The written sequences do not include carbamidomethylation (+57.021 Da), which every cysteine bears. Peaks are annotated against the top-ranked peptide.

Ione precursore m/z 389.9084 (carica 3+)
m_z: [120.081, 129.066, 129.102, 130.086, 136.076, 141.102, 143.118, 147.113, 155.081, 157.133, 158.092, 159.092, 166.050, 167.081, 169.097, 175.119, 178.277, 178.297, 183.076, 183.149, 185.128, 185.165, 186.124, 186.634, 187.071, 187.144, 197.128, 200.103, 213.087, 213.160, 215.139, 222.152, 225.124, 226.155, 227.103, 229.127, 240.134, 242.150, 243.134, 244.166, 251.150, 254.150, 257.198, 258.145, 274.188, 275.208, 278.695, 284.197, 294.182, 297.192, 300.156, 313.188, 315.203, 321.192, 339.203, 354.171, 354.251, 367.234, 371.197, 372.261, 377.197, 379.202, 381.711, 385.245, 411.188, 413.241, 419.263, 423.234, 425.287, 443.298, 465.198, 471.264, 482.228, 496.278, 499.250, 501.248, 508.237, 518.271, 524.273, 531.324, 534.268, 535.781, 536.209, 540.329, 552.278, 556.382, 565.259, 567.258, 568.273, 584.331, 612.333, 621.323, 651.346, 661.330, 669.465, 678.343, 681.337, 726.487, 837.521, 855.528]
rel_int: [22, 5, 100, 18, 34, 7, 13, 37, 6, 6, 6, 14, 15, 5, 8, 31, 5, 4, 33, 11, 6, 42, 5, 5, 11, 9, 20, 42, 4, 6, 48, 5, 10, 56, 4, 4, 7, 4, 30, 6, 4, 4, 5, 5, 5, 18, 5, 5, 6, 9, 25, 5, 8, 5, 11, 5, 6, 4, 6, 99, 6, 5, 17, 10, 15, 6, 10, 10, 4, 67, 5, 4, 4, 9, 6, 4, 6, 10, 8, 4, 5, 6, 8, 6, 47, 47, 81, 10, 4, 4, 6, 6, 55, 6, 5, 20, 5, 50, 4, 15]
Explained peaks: y1-18 = 129.10, y1-17 = 130.09, y1 = 147.11, b2-17 = 183.08, y3^2 = 186.63, b2 = 200.10, y4^2 = 222.15, y2-18 = 257.20, y2 = 275.21, y5^2 = 278.70, int(GII) = 284.20, int(APK) = 297.19, int(LEG) = 300.16, b3 = 313.19, y3-18 = 354.25, y3 = 372.26, int(LEGI) = 413.24, y8-18^2 = 419.26, y4-18 = 425.29, y4 = 443.30, b5-17 = 482.23, b5 = 499.25, y10-17^2 = 540.33, y5 = 556.38, b6 = 612.33, y6 = 669.47, y7 = 726.49, y8-18 = 837.52, y8 = 855.53
First choice: AQLEGIIAPKK
Est. probability: 0.99
Also possible: none found
Modified residues: none
Elemental formula: C53H94N14O15
Theoretical neutral mass: 1166.7023 Da
Intensity explained: 42%
Cleavages seen: 9 of 10
From protein: Axonemal dynein light intermediate polypeptide 1 (Dnali1, Q8BVN8)
Position in protein: 248-258
Neutral mass: 1166.703 Da
Order not fixed by the main ion series: A1-Q2

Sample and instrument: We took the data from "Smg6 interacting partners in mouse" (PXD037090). Organism: Mus musculus. Conditions of this sample: material: chromatoid body from testis; genotype: Smg6 germ-cell conditional knockout (Ngn3-Cre); extract: DDX4 immunoprecipitation (chromatoid body isolation). Protein cleavage by trypsin. Instrument used: LTQ Orbitrap Elite. Fragmentation used: HCD.